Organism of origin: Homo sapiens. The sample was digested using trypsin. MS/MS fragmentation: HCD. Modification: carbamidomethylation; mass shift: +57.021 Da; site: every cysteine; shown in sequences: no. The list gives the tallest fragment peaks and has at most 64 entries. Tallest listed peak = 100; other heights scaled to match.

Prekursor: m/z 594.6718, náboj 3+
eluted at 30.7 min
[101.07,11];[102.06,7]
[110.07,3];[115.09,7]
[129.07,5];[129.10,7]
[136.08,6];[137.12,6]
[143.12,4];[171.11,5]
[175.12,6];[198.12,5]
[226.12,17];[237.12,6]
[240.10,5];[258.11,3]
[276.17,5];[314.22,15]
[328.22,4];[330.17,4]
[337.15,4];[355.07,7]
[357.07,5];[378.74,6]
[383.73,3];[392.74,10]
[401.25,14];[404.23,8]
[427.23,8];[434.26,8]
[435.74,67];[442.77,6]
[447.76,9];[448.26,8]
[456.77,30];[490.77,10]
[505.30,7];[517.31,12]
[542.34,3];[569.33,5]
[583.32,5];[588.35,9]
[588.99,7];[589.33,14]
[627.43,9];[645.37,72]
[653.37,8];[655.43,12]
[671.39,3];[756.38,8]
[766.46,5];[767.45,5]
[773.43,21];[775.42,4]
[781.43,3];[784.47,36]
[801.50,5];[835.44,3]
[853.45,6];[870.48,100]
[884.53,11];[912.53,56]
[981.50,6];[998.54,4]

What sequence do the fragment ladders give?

The uncharged mass of the precursor at m/z 594.6718 (3+) is 1780.994 Da.

The y-ion series, read from the C-terminus, with a start of 19.018 (water plus a proton):
y1 175.12: +156.10 = R
y2 276.17: +101.05 = T
y3 404.23: +128.06 = Q
y4 517.31: +113.08 = L/I
y5 588.35: +71.04 = A
y6 645.37: +57.02 = G
y7 773.43: +128.06 = Q
y8 870.48: +97.05 = P
y9 998.54: +128.06 = Q
Last y -> MH+ (whole peptide): 783.46 = unidentified residues

b series, N-terminal residue first, counted from a proton (1.007):
b ion 542.34: +541.33 = unidentified residues
b ion 655.43: +113.09 = L/I
b ion 784.47: +129.04 = E
b ion 912.53: +128.06 = Q

Partial sequence: {541.33}LEQPQGALQTR. Each L may be isoleucine.

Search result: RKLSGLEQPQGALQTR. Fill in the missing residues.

- RKLSG: calculated 541.334, observed 541.33
Peptide mass: 1780.991 Da (calculated).

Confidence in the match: almost certain
Assignments:
870.48,y8
645.37,y6
435.74,y8(2+)
912.53,b8
784.47,b7
456.77,b8(2+)
773.43,y7
226.12,internal-QP
589.33,precursor-NH3(3+) iso1
517.31,y4
655.43,b6
884.53,a8
101.07,Q immonium
392.74,b7(2+)
490.77,y9-H2O(2+)
447.76,b8-H2O(2+)
627.43,a6
588.35,y5
427.23,y8-NH3(2+)
448.26,b8-NH3(2+)
404.23,y3
588.99,precursor-NH3(3+)
505.30,b9(2+)
102.06,E immonium
853.45,y8-NH3
981.50,y9-NH3
175.12,y1
766.46,b7-H2O
129.07,internal-GA
276.17,y2
171.11,internal-GL
240.10,internal-EQ-H2O
198.12,internal-QP-CO
143.12,internal-GL-CO
328.22,b6(2+)
998.54,y9
258.11,internal-EQ
542.34,b5
383.73,b7-H2O(2+)